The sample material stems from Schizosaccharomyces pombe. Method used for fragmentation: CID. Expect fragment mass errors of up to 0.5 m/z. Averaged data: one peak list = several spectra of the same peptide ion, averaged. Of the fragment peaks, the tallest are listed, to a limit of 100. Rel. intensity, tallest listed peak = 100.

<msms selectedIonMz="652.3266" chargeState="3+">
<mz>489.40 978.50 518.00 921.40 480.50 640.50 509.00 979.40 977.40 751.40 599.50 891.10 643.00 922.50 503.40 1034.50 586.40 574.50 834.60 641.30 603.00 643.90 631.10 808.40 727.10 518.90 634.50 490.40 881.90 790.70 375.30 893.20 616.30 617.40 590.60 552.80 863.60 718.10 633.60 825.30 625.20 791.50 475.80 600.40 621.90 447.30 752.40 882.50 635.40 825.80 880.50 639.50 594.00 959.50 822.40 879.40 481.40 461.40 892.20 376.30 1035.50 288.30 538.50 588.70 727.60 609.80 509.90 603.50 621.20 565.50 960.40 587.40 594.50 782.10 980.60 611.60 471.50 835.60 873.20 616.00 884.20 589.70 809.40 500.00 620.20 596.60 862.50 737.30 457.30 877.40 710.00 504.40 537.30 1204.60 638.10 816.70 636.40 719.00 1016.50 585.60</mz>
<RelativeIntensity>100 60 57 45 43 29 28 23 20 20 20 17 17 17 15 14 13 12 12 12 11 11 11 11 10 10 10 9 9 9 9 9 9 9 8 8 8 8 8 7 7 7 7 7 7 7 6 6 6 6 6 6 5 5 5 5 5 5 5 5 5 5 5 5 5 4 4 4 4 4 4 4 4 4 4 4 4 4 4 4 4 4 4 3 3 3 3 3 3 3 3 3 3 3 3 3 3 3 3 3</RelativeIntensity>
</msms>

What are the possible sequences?
VADNHISALGPETM(ox)QSLR
P(correct): 99%

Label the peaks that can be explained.
y2	288.30
y3	375.30
y8++	489.40
y4	503.40
y4 iso1	504.40
y9++	518.00
b5	537.30
y10++	574.50
b12++	603.00
y11++	609.80
y13++	710.00
b14++	727.10
b7	737.30
y6	751.40
y6 iso1	752.40
b15++	790.70
b8	808.40
b8 iso1	809.40
b16++	834.60
y7	880.50
b17-H2O++	881.90
b17++	891.10
y16++	893.20
b9	921.40
b9 iso1	922.50
y8-H2O	959.50
y8-H2O iso1	960.40
y8	977.40
b10	978.50
b10 iso1	979.40
y9	1034.50
y9 iso1	1035.50
b12	1204.60

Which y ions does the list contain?
y2, y3, y4, y6, y7, y8, y9, y10, y11, y13 and y16.

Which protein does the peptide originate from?
Staphylococcal nuclease domain-containing protein 1 (snd1, Q9Y7U7), residues 279 to 296.

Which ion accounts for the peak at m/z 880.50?
The annotation at m/z 880.50 is y7, which stands for the last 7 residues (ETMQSLR), charge 1+.